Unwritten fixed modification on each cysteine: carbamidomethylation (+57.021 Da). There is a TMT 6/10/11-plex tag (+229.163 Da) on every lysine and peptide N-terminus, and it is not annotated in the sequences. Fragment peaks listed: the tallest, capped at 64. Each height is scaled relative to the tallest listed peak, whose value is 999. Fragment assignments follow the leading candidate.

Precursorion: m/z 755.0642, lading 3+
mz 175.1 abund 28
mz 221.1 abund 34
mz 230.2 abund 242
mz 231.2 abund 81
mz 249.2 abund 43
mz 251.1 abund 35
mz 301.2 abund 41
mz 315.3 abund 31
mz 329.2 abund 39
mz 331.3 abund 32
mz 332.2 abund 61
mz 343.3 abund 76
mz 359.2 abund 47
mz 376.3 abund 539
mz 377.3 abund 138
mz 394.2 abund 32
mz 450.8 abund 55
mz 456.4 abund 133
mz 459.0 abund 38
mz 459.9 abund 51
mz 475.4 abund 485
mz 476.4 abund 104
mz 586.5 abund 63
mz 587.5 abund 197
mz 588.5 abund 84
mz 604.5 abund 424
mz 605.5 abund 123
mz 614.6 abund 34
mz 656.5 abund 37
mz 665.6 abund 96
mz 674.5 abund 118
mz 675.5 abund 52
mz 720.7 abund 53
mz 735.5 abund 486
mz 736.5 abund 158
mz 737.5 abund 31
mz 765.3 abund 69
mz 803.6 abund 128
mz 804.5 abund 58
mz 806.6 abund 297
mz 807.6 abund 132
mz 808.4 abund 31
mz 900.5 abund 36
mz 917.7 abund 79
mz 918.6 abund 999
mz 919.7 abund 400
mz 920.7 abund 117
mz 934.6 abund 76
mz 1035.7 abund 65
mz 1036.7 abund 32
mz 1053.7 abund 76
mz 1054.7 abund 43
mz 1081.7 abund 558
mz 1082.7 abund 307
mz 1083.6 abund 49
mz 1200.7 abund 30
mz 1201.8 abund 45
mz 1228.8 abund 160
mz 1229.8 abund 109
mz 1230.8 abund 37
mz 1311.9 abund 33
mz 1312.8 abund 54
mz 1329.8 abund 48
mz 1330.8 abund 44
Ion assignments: a1 at 315.3 | b1 at 343.3 | y1 at 376.3 | y1 isotope at 377.3 | b2 at 456.4 | y2 at 475.4 | y2 isotope at 476.4 | y3-H2O at 586.5 | b3 at 587.5 | b3 isotope at 588.5 | y3 at 604.5 | y3 isotope at 605.5 | b9++ at 665.6 | b4 at 674.5 | b4 isotope at 675.5 | y4 at 735.5 | y4 isotope at 736.5 | b5 at 803.6 | b5 isotope at 804.5 | y5 at 806.6 | y5 isotope at 807.6 | b6-H2O at 900.5 | y6-NH3 at 917.7 | b6 at 918.6 | b6 isotope at 919.7 | y6 at 934.6 | y7 at 1035.7 | y7 isotope at 1036.7 | b7 at 1081.7 | b7 isotope at 1082.7 | b8 at 1228.8 | b8 isotope at 1229.8 | b9 at 1329.8 | b9 isotope at 1330.8
Top candidate: LLMSEDYFTQAMEVK
Confidence: 0.99
Alternatives: -
Modified residues: only the fixed ones | Calculated monoisotopic mass: 2262.1682 Da | Share of listed intensity explained: 81% | Bonds covered: 14 of 14 | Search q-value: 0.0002 | Protein: Leucine-rich PPR motif-containing protein, mitochondrial (LRPPRC, P42704) | Protein's organism: Homo sapiens | Residues whose order the peaks leave open: none

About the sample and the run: Organism of origin: Homo sapiens. Digestion: trypsin. Instrument: Orbitrap Fusion; fragmentation: HCD. Low-resolution MS/MS; allow 0.5 m/z on fragment masses.